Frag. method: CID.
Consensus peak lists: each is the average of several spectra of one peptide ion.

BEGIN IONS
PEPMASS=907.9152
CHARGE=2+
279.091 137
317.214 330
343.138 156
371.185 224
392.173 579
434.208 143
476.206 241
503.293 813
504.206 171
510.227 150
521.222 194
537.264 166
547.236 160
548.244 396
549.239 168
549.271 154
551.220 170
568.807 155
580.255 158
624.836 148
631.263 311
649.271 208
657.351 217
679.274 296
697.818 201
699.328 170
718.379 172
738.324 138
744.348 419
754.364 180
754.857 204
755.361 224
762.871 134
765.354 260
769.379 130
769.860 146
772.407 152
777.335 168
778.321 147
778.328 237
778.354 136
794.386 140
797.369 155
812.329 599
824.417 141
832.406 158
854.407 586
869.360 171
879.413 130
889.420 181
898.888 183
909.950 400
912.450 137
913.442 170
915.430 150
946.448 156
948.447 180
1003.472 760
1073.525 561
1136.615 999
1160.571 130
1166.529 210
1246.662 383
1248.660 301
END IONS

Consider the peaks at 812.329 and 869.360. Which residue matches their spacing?
The observed gap, 57.031, agrees with the residue mass of glycine (G), 57.021.

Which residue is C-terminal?
Lysine (K).

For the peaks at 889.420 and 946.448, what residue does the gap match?
The peaks are 57.028 apart, matching glycine (G) with residue mass 57.021.

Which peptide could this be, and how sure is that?
DYLEQYGGGDDVWIGK (0.99)

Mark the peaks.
{"y4": 503.293, "y10": 1003.472, "b6": 812.329, "b3": 392.173, "y3": 317.214, "b5-H2O": 631.263, "int LEQ": 371.185, "y11": 1166.529, "b5": 649.271, "b4": 521.222, "prec-H2O^2": 898.888, "y8": 889.420, "b7": 869.360, "y7": 832.406, "y9": 946.448, "b2": 279.091}

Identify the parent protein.
Ent-copalyl diphosphate synthase 2, chloroplastic (CPPS2, A0A1D6K6U5), residues 489 to 504.

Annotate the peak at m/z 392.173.
m/z: 392.173 | Ion: b3 | Description: the first 3 residues (DYL), charge 1+

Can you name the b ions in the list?
b2, b3, b4, b5, b6 and b7.